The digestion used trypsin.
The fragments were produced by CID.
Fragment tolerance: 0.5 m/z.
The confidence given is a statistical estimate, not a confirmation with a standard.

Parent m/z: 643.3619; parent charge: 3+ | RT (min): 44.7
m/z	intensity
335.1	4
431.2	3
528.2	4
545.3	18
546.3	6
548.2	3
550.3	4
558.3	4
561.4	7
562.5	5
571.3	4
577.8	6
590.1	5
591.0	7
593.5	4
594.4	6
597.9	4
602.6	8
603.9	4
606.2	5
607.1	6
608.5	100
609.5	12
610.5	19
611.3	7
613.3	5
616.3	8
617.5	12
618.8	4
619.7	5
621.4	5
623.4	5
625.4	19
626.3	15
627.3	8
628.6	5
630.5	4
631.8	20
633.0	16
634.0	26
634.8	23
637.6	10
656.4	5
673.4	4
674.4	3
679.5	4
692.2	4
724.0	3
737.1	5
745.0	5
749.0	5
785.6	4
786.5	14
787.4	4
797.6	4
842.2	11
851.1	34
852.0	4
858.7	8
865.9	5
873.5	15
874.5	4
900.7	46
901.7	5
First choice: KVEVDKDLQSLQPLSTK
Match confidence: 0.99
Modified residues: none | Chemical formula: C84H146N22O29 | Mass error: +0.7 ppm | Bond coverage: 7 of 16 | Stretches of unproven order: E3-D5, K6-Q9, S10-L11, P13-L14, S15-K17
Annotation:
335.1	4	y3
431.2	3	n/a
528.2	4	n/a
545.3	18	y5
546.3	6	y5+i
548.2	3	n/a
550.3	4	n/a
558.3	4	n/a
561.4	7	n/a
562.5	5	n/a
571.3	4	b5
577.8	6	n/a
590.1	5	n/a
591.0	7	n/a
593.5	4	n/a
594.4	6	n/a
597.9	4	n/a
602.6	8	n/a
603.9	4	n/a
606.2	5	n/a
607.1	6	n/a
608.5	100	n/a
609.5	12	n/a
610.5	19	n/a
611.3	7	n/a
613.3	5	n/a
616.3	8	n/a
617.5	12	n/a
618.8	4	n/a
619.7	5	n/a
621.4	5	n/a
623.4	5	n/a
625.4	19	n/a
626.3	15	n/a
627.3	8	n/a
628.6	5	n/a
630.5	4	n/a
631.8	20	n/a
633.0	16	n/a
634.0	26	n/a
634.8	23	n/a
637.6	10	p-H2O(3+)
656.4	5	n/a
673.4	4	y6
674.4	3	n/a
679.5	4	n/a
692.2	4	n/a
724.0	3	n/a
737.1	5	n/a
745.0	5	n/a
749.0	5	n/a
785.6	4	n/a
786.5	14	y7 or y14(2+)
787.4	4	n/a
797.6	4	n/a
842.2	11	n/a
851.1	34	y15(2+)
852.0	4	n/a
858.7	8	n/a
865.9	5	n/a
873.5	15	y8
874.5	4	y8+i
900.7	46	y16(2+)
901.7	5	n/a